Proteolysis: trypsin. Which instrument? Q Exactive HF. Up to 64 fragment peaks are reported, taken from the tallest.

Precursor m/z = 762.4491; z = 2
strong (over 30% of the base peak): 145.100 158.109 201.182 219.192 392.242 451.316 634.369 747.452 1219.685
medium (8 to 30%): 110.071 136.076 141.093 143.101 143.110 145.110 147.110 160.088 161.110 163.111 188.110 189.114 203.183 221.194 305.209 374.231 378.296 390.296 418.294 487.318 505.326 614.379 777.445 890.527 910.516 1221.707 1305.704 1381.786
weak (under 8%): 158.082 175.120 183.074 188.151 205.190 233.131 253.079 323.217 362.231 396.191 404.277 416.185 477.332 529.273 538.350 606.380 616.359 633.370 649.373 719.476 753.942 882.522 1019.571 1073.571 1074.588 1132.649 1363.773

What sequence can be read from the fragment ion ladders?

Precursor record: m/z 762.4491 | charge 2+ | neutral mass 1522.884 Da.

y ladder, starting at 19.018 for water plus a proton, read from the C-terminus:
y1 451.316: +432.298 = K(+304.21)
y2 614.379: +163.063 = Y
y3 777.445: +163.066 = Y
y4 890.527: +113.082 = L/I
y5 1019.571: +129.044 = E
y6 1132.649: +113.078 = L/I
Delta (MH+ - last y): 391.24 = S with the terminal +304.21

For the b series, read from the N-terminus and start from a proton (1.007):
b1 392.242: +391.235 = S with the terminal +304.21
b2 505.326: +113.084 = L/I
b3 634.369: +129.043 = E
b4 747.452: +113.083 = L/I
b5 910.516: +163.064 = Y
b6 1073.571: +163.055 = Y
From the last b ion to the whole peptide (MH+, less water): 432.31 = K(+304.21)

We match the spectrum to (+304.21)-SLELYYK(+304.21), calculated mass 1522.886 Da. Caveat: nothing in these steps tells L from I.

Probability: 99%
Peak identities: 136.076 Imm-Y; 305.209 whole tag; 392.242 b_1; 451.316 y_1; 477.332 a_2; 487.318 b_2-H2O; 505.326 b_2; 614.379 y_2; 616.359 b_3-H2O; 634.369 b_3; 747.452 b_4; 777.445 y_3; 882.522 a_5; 890.527 y_4; 910.516 b_5; 1019.571 y_5; 1073.571 b_6; 1132.649 y_6